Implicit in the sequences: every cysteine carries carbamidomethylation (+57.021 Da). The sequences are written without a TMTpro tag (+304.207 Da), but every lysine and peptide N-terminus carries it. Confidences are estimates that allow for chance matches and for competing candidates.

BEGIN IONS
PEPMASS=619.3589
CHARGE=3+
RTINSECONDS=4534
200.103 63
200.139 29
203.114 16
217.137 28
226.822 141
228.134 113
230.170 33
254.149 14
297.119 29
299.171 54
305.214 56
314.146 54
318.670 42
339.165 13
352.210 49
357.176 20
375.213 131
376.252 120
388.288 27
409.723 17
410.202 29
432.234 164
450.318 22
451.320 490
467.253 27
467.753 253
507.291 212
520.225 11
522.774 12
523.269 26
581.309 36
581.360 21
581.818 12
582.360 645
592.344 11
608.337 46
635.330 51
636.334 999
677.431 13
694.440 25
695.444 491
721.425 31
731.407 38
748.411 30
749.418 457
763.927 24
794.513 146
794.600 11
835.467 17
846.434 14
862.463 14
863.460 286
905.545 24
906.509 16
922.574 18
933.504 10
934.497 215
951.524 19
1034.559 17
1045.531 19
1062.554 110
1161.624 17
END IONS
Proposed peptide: AMEINAQVIMK, probability 0.99
Theoretical neutral mass: 1855.0557 Da
Matched intensity: 78%
Bonds covered: 10 of 10
Source protein: Uridylate kinase (pyrH, Q6MGY5)
Organism: Bdellovibrio bacteriovorus
Measured neutral mass: 1855.055 Da
Ions assigned: 451.320 -> y1, 582.360 -> y2, 695.444 -> y3, 794.513 -> y4, 922.574 -> y5, 376.252 -> b1, 507.291 -> b2, 636.334 -> b3, 749.418 -> b4, 863.460 -> b5, 934.497 -> b6, 1062.554 -> b7, 1161.624 -> b8, 677.431 -> y3-18, 905.545 -> y5-17, 731.407 -> b4-18, 846.434 -> b5-17, 1045.531 -> b7-17, 608.337 -> a3, 721.425 -> a4, 835.467 -> a5, 1034.559 -> a7, 200.103 -> internal AQ, 200.139 -> internal IN-28, 228.134 -> internal IN, 299.171 -> internal INA, 314.146 -> internal NAQ, 339.165 -> internal EIN-18, 357.176 -> internal EIN, 305.214 -> tag ion

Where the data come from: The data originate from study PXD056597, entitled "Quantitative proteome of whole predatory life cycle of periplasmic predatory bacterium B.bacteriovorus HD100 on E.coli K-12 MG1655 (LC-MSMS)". The sample derives from Bdellovibrio bacteriovorus HD100. The sample: strain: HD100 and K-12 MG1655; material: cell pellet; genotype: wild type; medium: Ca/HEPES buffer. The digesting enzyme was trypsin. Instrument used: Orbitrap Fusion Lumos.